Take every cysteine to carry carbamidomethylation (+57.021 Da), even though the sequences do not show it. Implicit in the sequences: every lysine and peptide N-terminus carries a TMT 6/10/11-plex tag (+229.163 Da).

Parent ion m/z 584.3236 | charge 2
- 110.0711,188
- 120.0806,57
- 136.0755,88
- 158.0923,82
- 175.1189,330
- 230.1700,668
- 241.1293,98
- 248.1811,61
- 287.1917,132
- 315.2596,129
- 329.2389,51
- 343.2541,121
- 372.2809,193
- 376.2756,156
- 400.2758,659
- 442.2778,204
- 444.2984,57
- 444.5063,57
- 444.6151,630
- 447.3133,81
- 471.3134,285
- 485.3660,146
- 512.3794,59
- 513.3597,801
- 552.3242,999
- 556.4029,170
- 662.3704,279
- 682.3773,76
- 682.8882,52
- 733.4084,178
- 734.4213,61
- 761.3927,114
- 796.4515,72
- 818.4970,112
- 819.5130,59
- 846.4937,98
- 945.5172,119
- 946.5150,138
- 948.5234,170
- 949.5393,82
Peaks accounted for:
175.1189: y1 +R
343.2541: b1 +I
400.2758: b2 +G
662.3704: b4 +FD
733.4084: b5 +A
846.4937: b6 +I
158.0923: y1-NH3
442.2778: y4-CH4SO
761.3927: y7-CH4SO
315.2596: a1
372.2809: a2
818.4970: a6
552.3242: parent-CH4SO^2
120.0806: immonium F
230.1700: cleaved tag
Match: IGFDAIM(ox)R
How sure: confident
Next best: -
Mods: oxidation on M7; Theoretical neutral mass: 1166.6321 Da; Matched intensity: 52%; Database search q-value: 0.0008; Neutral mass: 1166.633 Da; Residues the ladder does not order: F3-D4

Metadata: The sample was prepared from Rattus norvegicus. Sample details: strain: INS-1E; material: cell lysate; medium: Krebs-Ringer bicarbonate HEPES buffer; multiplexed conditions: high glucose 16.7 mM and low glucose 2.5 mM at 5, 30 and 60 min. Enzyme: trypsin. Data acquired on LTQ Orbitrap Elite.